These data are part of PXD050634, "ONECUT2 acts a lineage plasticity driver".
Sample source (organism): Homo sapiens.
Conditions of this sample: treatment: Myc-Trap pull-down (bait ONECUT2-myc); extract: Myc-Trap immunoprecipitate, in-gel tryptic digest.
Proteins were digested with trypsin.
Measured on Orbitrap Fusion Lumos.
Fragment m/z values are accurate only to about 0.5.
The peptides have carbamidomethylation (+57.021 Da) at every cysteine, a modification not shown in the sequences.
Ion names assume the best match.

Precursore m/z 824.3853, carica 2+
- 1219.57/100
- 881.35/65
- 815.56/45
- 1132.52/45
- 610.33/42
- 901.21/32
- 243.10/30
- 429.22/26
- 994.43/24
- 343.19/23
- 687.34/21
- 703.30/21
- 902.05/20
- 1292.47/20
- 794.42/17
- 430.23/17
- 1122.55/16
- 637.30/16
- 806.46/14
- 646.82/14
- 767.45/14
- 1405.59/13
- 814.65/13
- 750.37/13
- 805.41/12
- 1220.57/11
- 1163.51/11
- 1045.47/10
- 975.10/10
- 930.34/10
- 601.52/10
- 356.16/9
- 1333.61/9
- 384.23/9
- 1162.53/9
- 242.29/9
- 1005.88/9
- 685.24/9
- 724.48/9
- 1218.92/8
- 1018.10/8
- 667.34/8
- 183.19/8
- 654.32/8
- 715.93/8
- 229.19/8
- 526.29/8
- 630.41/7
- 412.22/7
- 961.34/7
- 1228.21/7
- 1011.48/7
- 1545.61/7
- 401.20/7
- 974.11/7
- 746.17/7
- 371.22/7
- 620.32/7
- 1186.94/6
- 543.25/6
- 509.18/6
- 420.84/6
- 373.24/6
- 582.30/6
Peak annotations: 343.19 [y3 +PAR], 430.23 [y4 +S], 543.25 [y5 +L], 630.41 [y6 +S], 687.34 [y7 +G], 930.34 [y9 +DQ], 1045.47 [y10 +D], 1132.52 [y11 +S], 1292.47 [y12 +C], 646.82 [y12 2+], 1405.59 [y13 +L], 703.30 [y13 2+], 243.10 [b2 +LE], 356.16 [b3 +L], 961.34 [b8], 229.19 [y2-NH3], 412.22 [y4-H2O], 526.29 [y5-NH3]
Top hit: LELCSDDQGSLSPAR (99%)
Elemental formula: C66H110N20O27S
Share of listed intensity explained: 28%
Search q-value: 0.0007
Protein match: Nuclear factor of activated T-cells, cytoplasmic 3 (NFATC3, Q12968)
Protein positions: 355-369